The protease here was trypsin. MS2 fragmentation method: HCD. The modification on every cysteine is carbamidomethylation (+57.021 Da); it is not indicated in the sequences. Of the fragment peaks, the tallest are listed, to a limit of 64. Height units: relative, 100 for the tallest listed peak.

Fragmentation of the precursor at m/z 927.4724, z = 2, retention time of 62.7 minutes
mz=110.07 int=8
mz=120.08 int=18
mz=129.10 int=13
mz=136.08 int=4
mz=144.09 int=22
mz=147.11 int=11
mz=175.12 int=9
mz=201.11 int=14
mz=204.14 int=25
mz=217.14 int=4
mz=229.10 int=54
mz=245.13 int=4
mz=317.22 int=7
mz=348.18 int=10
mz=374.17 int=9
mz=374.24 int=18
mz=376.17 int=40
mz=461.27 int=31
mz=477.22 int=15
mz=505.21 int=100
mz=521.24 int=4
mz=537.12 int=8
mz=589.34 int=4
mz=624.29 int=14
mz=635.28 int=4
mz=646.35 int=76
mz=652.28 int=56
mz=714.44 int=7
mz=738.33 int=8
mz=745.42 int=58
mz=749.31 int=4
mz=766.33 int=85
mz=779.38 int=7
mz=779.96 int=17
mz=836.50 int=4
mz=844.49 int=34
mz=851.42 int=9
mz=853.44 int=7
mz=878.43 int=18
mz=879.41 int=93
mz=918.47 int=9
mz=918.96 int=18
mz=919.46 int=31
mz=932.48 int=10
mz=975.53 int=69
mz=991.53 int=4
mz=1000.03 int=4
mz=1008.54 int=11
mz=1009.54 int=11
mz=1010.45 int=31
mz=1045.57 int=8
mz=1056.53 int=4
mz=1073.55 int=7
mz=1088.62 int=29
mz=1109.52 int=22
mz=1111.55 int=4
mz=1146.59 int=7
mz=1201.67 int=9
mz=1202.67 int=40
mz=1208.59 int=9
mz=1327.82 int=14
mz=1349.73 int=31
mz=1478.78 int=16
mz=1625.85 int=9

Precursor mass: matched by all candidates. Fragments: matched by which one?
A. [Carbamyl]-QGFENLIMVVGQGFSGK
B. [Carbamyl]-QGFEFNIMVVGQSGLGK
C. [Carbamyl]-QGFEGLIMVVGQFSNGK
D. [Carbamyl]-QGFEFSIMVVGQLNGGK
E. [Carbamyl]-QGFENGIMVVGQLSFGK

Answer: B

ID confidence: 99%
Assigned peaks: b4 = 505.21; b7 = 879.41; b6 = 766.33; y7 = 646.35; y10 = 975.53; y8 = 745.42; b5 = 652.28; y12 = 1202.67; b3 = 376.17; y9 = 844.49; y13 = 1349.73; precursor-NH3++ M+1 = 919.46; y5 = 461.27; b8 = 1010.45; y11 = 1088.62; y2 = 204.14; b9 = 1109.52; y4 = 374.24; precursor-NH3++ = 918.96; Imm-F = 120.08; y14 = 1478.78; y1-H2O = 129.10; y1 = 147.11; precursor-H2O++ = 918.47; b10 = 1208.59; y15 = 1625.85; a6 = 738.33; y3 = 317.22; internal IM-CO = 217.14; internal IM = 245.13; y6 = 589.34